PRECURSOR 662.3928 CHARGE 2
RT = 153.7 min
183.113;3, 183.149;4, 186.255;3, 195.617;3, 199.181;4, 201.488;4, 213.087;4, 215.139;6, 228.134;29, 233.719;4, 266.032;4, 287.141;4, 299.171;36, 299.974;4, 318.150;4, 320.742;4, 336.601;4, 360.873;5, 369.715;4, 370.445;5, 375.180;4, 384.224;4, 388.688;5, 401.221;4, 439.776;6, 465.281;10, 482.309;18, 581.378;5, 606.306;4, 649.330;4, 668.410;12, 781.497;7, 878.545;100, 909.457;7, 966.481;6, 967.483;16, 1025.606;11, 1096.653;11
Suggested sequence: LNAFPLSVPPLR (99%)
Calculated mass: 1322.7711 Da
Order not fixed by the main ion series: L1-N2, P9-R12
Fragment annotation: 482.309 -> y4 | 581.378 -> y5 | 668.410 -> y6 | 781.497 -> y7 | 878.545 -> y8 | 439.776 -> y8^2+ | 1025.606 -> y9 | 1096.653 -> y10 | 228.134 -> b2 | 299.171 -> b3 | 465.281 -> y4-NH3

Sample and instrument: The sample under study is from Chlorobaculum tepidum TLS. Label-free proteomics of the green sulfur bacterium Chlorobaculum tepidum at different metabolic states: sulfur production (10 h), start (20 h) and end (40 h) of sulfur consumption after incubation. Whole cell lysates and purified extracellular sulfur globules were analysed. Recorded for this sample: material: whole cell lysate; time: 40 hours post incubation. The sample was digested using trypsin. The fragmentation method was HCD.